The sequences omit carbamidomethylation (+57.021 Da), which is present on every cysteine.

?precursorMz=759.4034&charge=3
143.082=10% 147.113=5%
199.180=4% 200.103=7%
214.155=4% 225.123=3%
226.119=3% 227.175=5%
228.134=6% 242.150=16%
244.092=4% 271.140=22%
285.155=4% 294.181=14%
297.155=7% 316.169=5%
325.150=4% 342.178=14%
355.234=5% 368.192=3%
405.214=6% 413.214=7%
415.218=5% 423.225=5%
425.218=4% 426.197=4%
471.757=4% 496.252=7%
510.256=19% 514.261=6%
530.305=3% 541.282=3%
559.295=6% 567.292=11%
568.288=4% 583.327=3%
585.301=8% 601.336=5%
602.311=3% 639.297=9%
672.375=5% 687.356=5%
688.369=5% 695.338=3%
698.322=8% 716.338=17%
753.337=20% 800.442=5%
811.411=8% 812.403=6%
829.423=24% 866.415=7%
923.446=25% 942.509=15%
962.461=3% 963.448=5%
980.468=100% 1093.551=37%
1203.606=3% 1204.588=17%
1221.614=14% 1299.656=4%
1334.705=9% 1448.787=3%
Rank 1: AAQAATAMLLLQLGGLNESEFK
Confidence: 0.99
Lower-ranked matches: none found
Calculated mass: 2275.1882 Da | Error: +0.1 ppm | Cleavages seen: 19 of 21 | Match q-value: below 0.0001 | Protein: Asparaginase (B9G79_06840, A0A1Z3N788) | Location: 286-307 | Protein's organism: Bdellovibrio bacteriovorus
Interpreted peaks: 143.082 -> b2, 147.113 -> y1, 199.180 -> internal-LL-CO, 200.103 -> internal-AQ, 214.155 -> internal-LQ-CO, 227.175 -> internal-LL, 228.134 -> internal-LN, 242.150 -> internal-LQ, 244.092 -> internal-NE, 271.140 -> b3, 285.155 -> internal-GLN, 294.181 -> y2, 316.169 -> internal-AML, 325.150 -> b4-NH3, 342.178 -> b4, 355.234 -> internal-LLQ, 405.214 -> y3-H2O, 413.214 -> b5, 423.225 -> y3, 496.252 -> b6-H2O, 510.256 -> y4, 514.261 -> b6, 567.292 -> b7-H2O, 585.301 -> b7, 639.297 -> y5, 698.322 -> b8-H2O, 716.338 -> b8, 753.337 -> y6, 811.411 -> b9-H2O, 812.403 -> b9-NH3, 829.423 -> b9, 923.446 -> y8, 942.509 -> b10, 962.461 -> y9-H2O, 963.448 -> y9-NH3, 980.468 -> y9, 1093.551 -> y10, 1203.606 -> y11-H2O, 1204.588 -> y11-NH3, 1221.614 -> y11, 1334.705 -> y12

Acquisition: The enzyme used for digestion was trypsin. Acquired with HCD fragmentation.